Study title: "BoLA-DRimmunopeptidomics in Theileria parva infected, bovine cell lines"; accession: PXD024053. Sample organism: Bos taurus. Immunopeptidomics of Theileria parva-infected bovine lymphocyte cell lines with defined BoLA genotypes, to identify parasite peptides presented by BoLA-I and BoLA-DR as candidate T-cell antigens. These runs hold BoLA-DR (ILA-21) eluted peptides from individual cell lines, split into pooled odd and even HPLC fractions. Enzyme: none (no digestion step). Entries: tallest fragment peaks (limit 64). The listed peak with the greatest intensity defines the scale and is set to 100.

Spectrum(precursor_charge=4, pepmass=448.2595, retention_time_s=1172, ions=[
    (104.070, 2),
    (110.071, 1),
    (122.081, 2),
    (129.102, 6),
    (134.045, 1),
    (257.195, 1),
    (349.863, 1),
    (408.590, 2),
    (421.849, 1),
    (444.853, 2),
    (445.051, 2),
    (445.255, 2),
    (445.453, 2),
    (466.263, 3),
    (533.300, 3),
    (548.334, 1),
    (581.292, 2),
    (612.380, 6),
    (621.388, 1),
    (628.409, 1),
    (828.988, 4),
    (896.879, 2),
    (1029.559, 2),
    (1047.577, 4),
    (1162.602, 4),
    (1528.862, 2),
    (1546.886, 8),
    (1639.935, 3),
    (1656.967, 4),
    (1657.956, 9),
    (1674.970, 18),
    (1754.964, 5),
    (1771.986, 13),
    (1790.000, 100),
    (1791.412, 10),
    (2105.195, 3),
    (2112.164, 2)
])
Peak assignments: [(1790.000, "p"), (1674.970, "y15"), (1657.956, "y15-NH3"), (1546.886, "y14"), (1656.967, "b15"), (1162.602, "y11"), (1047.577, "y10"), (828.988, "b15^2"), (1639.935, "b15-NH3"), (1528.862, "b14"), (1029.559, "y10-H2O"), (349.863, "y10^3"), (628.409, "b5"), (134.045, "y1")]
Potential peptides:
1. DKKKKDAGKSAKKDKD | likely, 70%
2. KDDKKKKDAGKSAKKD | long shot, 20%